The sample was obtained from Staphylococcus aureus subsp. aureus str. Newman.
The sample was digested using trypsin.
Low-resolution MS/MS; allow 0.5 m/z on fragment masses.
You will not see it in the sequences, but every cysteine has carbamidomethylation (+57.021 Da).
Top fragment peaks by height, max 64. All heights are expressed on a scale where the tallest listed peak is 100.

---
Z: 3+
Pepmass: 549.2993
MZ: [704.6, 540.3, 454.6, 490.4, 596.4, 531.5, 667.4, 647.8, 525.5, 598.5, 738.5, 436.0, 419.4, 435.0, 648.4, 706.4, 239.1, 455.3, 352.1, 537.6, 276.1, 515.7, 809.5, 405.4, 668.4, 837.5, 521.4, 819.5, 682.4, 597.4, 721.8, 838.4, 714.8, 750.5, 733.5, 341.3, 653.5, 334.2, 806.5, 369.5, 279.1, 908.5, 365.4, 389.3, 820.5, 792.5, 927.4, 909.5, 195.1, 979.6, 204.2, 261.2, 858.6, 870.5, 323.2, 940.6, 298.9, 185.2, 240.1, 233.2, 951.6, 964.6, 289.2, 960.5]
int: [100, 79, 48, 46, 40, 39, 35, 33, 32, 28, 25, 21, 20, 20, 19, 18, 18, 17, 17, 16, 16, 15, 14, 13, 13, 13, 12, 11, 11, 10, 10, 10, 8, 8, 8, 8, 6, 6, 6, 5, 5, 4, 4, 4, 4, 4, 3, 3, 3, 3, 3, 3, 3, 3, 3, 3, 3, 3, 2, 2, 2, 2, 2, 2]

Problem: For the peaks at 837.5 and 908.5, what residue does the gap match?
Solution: The two peaks differ by 71.0; this matches alanine (A), residue mass 71.0.

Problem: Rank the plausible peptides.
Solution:
* THLVSPAMAAAAAIHGK, 99%

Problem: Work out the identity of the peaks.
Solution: {"y_2": 204.2, "b_2": 239.1, "y_3-H2O": 323.2, "y_3": 341.3, "b_3": 352.1, "y_9^2": 405.4, "b_8^2": 419.4, "b_9^2": 454.6, "b_10^2": 490.4, "y_16^3": 515.7, "y_5 or b_11^2": 525.5, "y_6": 596.4, "y_6 M+1": 597.4, "y_13^2": 598.5, "y_14^2": 647.8, "b_14^2": 653.5, "y_7": 667.4, "y_7 M+1": 668.4, "y_15^2": 704.6, "b_7": 706.4, "b_15^2": 721.8, "y_8": 738.5, "b_16^2": 750.5, "y_9": 809.5, "b_8-H2O": 819.5, "b_8-H2O M+1": 820.5, "b_8": 837.5, "b_9": 908.5, "y_10": 940.6, "b_10": 979.6}

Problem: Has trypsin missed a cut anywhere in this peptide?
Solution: None.

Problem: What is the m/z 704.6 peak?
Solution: The peak at m/z 704.6 is assigned to y_15^2, which represents the last 15 residues (LVSPAMAAAAAIHGK), charge 2+.

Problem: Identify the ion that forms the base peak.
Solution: The ion y_15^2 gives the peak at m/z 704.6; it corresponds to the last 15 residues (LVSPAMAAAAAIHGK), charge 2+.

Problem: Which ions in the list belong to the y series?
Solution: y2, y3, y6, y7, y8, y9, y10, y13, y14, y15 and y16.